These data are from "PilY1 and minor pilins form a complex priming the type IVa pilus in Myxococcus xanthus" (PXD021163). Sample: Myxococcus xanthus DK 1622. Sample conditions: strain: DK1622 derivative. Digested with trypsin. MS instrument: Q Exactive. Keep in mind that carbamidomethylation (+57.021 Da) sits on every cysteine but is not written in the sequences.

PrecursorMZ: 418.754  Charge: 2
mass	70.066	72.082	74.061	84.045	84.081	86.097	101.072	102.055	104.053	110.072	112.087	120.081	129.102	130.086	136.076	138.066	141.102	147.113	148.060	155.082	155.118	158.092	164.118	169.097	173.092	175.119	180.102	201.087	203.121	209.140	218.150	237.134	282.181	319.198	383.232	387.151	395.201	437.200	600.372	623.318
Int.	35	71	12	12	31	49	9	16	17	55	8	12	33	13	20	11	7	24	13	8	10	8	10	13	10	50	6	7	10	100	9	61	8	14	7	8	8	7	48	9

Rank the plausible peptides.
HVPALTAK, probability 0.99

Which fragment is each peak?
70.066 → imm P
72.082 → imm V
74.061 → imm T
84.081 → imm K-17
86.097 → imm L/I
110.072 → imm H
129.102 → y1-18
130.086 → y1-17
141.102 → internal PA-28
147.113 → y1
155.082 → internal TA-18
169.097 → internal PA
173.092 → internal TA
209.140 → a2
218.150 → y2
237.134 → b2
282.181 → internal PAL
319.198 → y3
383.232 → internal PALT
600.372 → y6

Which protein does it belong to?
Tetratricopeptide repeat protein (MXAN_3218, Q1D7F6), residues 38 to 45.